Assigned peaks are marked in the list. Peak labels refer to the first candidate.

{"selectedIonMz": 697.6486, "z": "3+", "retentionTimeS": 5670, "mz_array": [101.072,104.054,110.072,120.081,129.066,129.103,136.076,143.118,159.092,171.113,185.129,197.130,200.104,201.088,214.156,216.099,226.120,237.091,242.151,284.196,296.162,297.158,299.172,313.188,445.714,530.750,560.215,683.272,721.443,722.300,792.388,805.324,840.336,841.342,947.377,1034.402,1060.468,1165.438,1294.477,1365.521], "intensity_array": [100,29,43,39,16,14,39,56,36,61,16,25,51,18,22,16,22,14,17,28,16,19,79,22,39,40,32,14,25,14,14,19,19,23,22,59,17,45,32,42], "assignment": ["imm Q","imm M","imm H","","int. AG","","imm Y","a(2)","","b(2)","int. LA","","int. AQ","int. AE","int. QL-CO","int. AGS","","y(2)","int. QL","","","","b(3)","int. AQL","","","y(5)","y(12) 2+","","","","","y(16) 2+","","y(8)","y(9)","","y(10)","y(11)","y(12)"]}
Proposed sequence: VAQLAGSVAEMSSYHHGEMS
Estimated confidence: secure, 99%
Mods: none
Molecular formula: C87H135N25O31S2
Precursor mass error: +2.0 ppm
Bonds covered: 10 of 19
From protein: DNA topoisomerase 2-alpha (TOP2A, P11388)
Location: 744-763
Order not shown by the fragments: V1-A2, A5-V8, S13-H15, H16-E18, M19-S20

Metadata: The sample was sourced from Homo sapiens. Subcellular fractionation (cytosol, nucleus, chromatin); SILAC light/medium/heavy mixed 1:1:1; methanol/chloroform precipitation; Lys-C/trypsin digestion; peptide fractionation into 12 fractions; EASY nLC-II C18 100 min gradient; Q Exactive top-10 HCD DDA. The sample: material: cultured cells; method: SILAC triplex (light, medium, heavy), Q Exactive HCD DDA; mixed cell types: embryonic stem cells, embryonic stem cell-derived MSC, bone marrow-derived MSC; extract: nuclear protein fraction; fraction: 4. Peptide fragmentation: HCD.